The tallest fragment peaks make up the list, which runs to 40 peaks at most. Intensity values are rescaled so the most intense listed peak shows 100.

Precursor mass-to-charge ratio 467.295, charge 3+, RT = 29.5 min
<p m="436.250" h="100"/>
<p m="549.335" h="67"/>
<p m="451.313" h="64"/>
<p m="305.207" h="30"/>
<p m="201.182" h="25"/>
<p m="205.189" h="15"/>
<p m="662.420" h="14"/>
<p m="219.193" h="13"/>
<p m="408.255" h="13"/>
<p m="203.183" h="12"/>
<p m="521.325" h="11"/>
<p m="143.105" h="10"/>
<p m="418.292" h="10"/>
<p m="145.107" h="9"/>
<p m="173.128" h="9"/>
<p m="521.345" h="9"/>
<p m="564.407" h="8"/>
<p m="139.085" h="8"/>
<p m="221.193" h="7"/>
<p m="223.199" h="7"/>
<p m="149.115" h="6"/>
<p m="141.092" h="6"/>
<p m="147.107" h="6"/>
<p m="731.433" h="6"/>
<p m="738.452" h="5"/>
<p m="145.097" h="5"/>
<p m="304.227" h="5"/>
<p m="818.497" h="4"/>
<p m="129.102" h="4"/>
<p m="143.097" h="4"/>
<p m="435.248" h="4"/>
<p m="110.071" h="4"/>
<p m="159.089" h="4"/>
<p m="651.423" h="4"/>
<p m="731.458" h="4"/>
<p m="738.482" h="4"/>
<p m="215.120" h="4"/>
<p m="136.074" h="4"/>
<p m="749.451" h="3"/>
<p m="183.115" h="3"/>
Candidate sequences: {"[+304.2054]-MLLSSIK[+304.2054]": 0.99}
Theoretical neutral mass: 1398.8730 Da; Bond coverage: 6 of 6; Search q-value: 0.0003; Species: Felis catus; Observed mass: 1398.863 Da; Order not shown by the fragments: none
Fragment assignments:
- 451.313: y1
- 564.407: y2
- 651.423: y3
- 738.452: y4
- 436.250: b1
- 549.335: b2
- 662.420: b3
- 749.451: b4
- 731.433: b4-H2O
- 408.255: a1
- 521.345: a2

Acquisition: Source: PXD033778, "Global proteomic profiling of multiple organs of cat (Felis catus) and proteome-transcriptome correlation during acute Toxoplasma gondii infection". The sample was taken from Felis catus. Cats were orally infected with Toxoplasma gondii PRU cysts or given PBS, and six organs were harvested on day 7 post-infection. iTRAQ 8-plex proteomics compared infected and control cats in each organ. Sample details: time: 7 days post-infection. The digestion used trypsin. The experiment used TripleTOF 5600 as its mass spectrometer.